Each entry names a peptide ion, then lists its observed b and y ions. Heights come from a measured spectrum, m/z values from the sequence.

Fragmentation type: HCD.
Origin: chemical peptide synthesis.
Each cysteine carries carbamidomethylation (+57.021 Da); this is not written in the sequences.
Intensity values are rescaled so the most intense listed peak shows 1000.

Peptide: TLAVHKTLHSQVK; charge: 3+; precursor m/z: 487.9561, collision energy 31
147.113: 61 <y1+>;
215.139: 265 <b2+>;
246.181: 30 <y2+>;
286.176: 93 <b3+>;
299.669: 38 <y5++>;
374.240: 16 <y3+>;
385.245: 11 <b4+>;
406.735: 7 <y7++>;
461.272: 84 <y4+>;
470.782: 66 <y8++>;
501.298: 9 <b9++>;
539.312: 467 <y9++>;
588.846: 197 <y10++>;
598.331: 91 <y5+>;
608.844: 24 <b11++>;
624.365: 1000 <y11++>;
650.398: 31 <b6+>;
658.378: 16 <b12++>;
680.907: 98 <y12++>;
711.415: 44 <y6+>;
751.446: 6 <b7+>;
812.462: 165 <y7+>;
864.530: 6 <b8+>;
940.557: 119 <y8+>;
1077.616: 18 <y9+>

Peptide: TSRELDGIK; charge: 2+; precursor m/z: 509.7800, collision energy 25
147.113: 1000 <y1+>;
260.197: 138 <y2+>;
317.218: 480 <y3+>;
345.188: 51 <b3+>;
432.245: 51 <y4+>;
587.315: 46 <b5+>;
674.372: 40 <y6+>;
702.342: 678 <b6+>;
759.363: 314 <b7+>;
872.447: 739 <b8+>

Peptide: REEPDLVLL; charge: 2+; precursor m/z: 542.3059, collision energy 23
132.102: 83 <y1+>;
245.186: 346 <y2+>;
344.254: 15 <y3+>;
370.682: 49 <b6++>;
415.194: 14 <b3+>;
420.217: 184 <b7++>;
476.759: 92 <b8++>;
627.273: 30 <b5+>;
740.357: 282 <b6+>;
839.426: 1000 <b7+>;
952.510: 154 <b8+>

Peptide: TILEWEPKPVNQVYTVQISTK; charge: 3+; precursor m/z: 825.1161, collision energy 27
147.113: 71 <y1+>;
215.139: 952 <b2+>;
328.223: 232 <b3+>;
335.193: 163 <y3+>;
448.277: 86 <y4+>;
457.266: 221 <b4+>;
576.335: 166 <y5+>;
643.345: 189 <b5+>;
675.404: 160 <y6+>;
718.383: 160 <b12++>;
772.388: 147 <b6+>;
776.451: 285 <y7+>;
851.480: 915 <y15++>;
916.002: 123 <y16++>;
939.515: 1000 <y8+>;
1009.041: 627 <y17++>;
1038.583: 212 <y9+>;
1073.563: 519 <y18++>;
1130.105: 927 <y19++>;
1476.806: 164 <y13+>

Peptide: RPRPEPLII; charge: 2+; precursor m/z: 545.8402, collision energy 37
132.102: 170 <y1+>;
245.186: 249 <y2+>;
254.161: 211 <b2+>;
318.682: 637 <b5++>;
367.209: 356 <b6++>;
410.262: 556 <b3+>;
423.751: 1000 <b7++>;
455.323: 119 <y4+>;
480.293: 340 <b8++>;
636.358: 133 <b5+>;
681.418: 31 <y6+>;
733.410: 45 <b6+>;
837.519: 53 <y7+>;
846.494: 276 <b7+>;
934.572: 293 <y8+>;
959.578: 37 <b8+>

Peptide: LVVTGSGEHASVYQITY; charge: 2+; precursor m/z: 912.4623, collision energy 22
182.081: 54 <y1+>;
213.160: 154 <b2+>;
283.129: 420 <y2+>;
312.228: 87 <b3+>;
396.213: 129 <y3+>;
413.276: 58 <b4+>;
470.297: 14 <b5+>;
524.271: 84 <y4+>;
557.329: 21 <b6+>;
569.299: 29 <b12++>;
650.830: 83 <b13++>;
687.335: 111 <y5+>;
714.859: 1000 <b14++>;
743.393: 12 <b8+>;
756.852: 30 <y14++>;
771.402: 544 <b15++>;
806.386: 38 <y15++>;
821.925: 536 <b16++>;
880.452: 38 <b9+>;
951.489: 54 <b10+>;
1038.521: 89 <b11+>;
1081.531: 24 <y9+>;
1137.590: 363 <b12+>;
1210.574: 12 <y10+>;
1267.595: 35 <y11+>;
1300.653: 340 <b13+>;
1354.627: 19 <y12+>;
1411.649: 84 <y13+>;
1428.712: 479 <b14+>;
1512.697: 86 <y14+>;
1541.796: 399 <b15+>;
1611.765: 56 <y15+>

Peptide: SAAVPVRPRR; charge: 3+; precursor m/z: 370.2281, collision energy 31
159.076: 470 <b2+>;
175.119: 296 <y1+>;
230.114: 198 <b3+>;
390.751: 563 <y6++>;
440.285: 184 <y7++>;
467.783: 207 <b9++>;
475.804: 1000 <y8++>;
511.323: 192 <y9++>

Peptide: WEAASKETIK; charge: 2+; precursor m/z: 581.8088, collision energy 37
147.113: 521 <y1+>;
260.197: 136 <y2+>;
309.695: 7 <y5++>;
316.129: 672 <b2+>;
353.211: 38 <y6++>;
361.245: 300 <y3+>;
387.166: 205 <b3+>;
388.729: 61 <y7++>;
424.248: 165 <y8++>;
458.203: 8 <b4+>;
488.769: 51 <y9++>;
490.287: 338 <y4+>;
545.235: 15 <b5+>;
618.382: 145 <y5+>;
705.414: 359 <y6+>;
776.451: 343 <y7+>;
802.373: 31 <b7+>;
847.488: 1000 <y8+>;
903.421: 30 <b8+>;
976.531: 381 <y9+>;
1016.505: 16 <b9+>